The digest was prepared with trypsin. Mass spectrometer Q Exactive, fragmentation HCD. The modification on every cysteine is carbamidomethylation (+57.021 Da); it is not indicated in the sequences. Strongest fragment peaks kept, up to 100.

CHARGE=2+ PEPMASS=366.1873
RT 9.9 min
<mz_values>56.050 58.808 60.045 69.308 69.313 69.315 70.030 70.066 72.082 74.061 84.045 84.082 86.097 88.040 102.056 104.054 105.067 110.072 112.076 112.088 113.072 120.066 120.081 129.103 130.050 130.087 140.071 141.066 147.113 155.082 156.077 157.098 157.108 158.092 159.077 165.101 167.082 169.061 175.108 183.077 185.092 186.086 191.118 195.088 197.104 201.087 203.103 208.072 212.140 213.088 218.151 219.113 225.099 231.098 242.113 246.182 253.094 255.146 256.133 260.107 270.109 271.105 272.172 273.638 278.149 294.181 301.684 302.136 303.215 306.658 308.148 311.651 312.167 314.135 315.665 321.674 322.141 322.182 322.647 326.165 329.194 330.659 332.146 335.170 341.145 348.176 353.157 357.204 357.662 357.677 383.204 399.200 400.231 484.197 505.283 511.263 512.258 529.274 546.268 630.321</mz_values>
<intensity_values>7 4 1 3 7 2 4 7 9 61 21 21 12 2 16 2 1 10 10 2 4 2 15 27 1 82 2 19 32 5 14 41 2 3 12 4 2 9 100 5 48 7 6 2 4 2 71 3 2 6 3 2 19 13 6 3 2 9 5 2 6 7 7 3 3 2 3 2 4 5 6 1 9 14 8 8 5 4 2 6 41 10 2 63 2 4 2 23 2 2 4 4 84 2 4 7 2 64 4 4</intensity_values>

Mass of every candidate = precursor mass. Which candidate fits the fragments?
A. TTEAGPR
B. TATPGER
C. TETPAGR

A fits best. The counts of b and y ions that match are 8 for A, 2 for B and 5 for C.

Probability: 99%
Fragment matches: 70.066 immonium P | 74.061 a1 | 84.045 immonium E-18 | 102.056 immonium E | 112.088 immonium R-17 | 155.082 int(GP) | 157.108 y1-18 | 158.092 y1-17 | 175.108 a2 | 183.077 int(EA-18) | 185.092 b2-18 | 201.087 int(EA) | 203.103 b2 | 213.088 int(TE-18) | 231.098 int(TE) | 255.146 y2-17 | 256.133 y5-18^2 | 272.172 y2 | 302.136 int(TEA) | 306.658 y6-18^2 | 312.167 y3-17 | 314.135 b3-18 | 315.665 y6^2 | 329.194 y3 | 332.146 b3 | 357.677 parent-17^2 | 383.204 y4-17 | 400.231 y4 | 511.263 y5-18 | 529.274 y5 | 630.321 y6